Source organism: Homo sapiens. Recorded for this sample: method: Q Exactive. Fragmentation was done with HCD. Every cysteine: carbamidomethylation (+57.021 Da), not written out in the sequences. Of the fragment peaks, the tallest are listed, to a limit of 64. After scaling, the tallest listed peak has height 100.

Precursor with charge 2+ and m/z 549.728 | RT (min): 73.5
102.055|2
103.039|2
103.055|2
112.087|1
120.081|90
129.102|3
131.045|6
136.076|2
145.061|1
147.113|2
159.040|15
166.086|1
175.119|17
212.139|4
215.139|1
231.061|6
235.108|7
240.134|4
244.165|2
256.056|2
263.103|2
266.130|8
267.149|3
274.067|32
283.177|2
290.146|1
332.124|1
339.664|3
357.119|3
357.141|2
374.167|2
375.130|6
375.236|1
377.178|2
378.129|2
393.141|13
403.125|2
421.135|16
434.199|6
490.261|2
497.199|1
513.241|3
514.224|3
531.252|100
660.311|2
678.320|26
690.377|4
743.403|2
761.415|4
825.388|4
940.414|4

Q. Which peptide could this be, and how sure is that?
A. [+43.0058]-DDFFPGSDR
Estimated confidence: high, 99%

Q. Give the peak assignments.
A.
175.119	y1
290.146	y2
377.178	y3
434.199	y4
531.252	y5
266.130	y5 2+
678.320	y6
339.664	y6 2+
825.388	y7
940.414	y8
159.040	b1
274.067	b2
421.135	b3
513.241	y5-H2O
514.224	y5-NH3
660.311	y6-H2O
256.056	b2-H2O
403.125	b3-H2O
131.045	a1
393.141	a3
145.061	int GS
235.108	int DF-CO
263.103	int DF
357.141	int PGSD
112.087	immonium R-NH3
120.081	immonium F

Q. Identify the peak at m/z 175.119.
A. That peak, m/z 175.119, is y1: the last residue (R), charge 1+.

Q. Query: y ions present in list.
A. y1, y2, y3, y4, y5, y6, y7 and y8.

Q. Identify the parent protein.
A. PRA1 family protein 3 (ARL6IP5, O75915), residues 12 to 20.

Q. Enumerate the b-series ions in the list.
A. b1, b2 and b3.